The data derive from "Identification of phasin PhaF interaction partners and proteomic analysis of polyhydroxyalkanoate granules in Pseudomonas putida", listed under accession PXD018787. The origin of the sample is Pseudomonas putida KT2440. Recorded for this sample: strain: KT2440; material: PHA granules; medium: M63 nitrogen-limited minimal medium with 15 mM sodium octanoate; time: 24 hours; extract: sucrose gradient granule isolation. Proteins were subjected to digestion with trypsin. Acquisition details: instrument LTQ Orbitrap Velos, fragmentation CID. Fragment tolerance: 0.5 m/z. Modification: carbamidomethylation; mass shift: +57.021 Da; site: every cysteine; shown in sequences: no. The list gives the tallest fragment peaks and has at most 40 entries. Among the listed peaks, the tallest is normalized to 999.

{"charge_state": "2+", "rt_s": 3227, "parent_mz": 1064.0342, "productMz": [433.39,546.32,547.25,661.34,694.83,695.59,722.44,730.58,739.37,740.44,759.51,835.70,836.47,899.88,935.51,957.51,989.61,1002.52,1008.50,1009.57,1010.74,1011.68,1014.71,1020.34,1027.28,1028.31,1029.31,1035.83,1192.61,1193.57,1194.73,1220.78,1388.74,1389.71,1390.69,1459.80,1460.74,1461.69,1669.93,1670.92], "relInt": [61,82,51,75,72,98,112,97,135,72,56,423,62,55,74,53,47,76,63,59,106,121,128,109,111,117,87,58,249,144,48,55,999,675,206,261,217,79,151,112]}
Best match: NVDEPIAPVFGNNVDIGTGAK, 0.99
Elemental formula: C93H147N25O32; Monoisotopic mass: 2126.0644 Da; Precursor mass error: -5.0 ppm; Explained intensity: 70%; Bonds covered: 9 of 20; Taxon: Pseudomonas putida; Observed mass: 2126.054 Da; Order not fixed by the main ion series: N1-V2, P5-I6, P8-V9, F10-V14, G17-K21
Ion assignments:
433.39: y5
546.32: y6
661.34: y7
694.83: y14^2+
722.44: b7-NH3
730.58: y15^2+
739.37: b7
740.44: b7 iso1
835.70: y17^2+
899.88: y18^2+
935.51: b9
957.51: y19^2+
1192.61: y12
1193.57: y12 iso1
1388.74: y14
1389.71: y14 iso1
1459.80: y15
1460.74: y15 iso1
1669.93: y17
1670.92: y17 iso1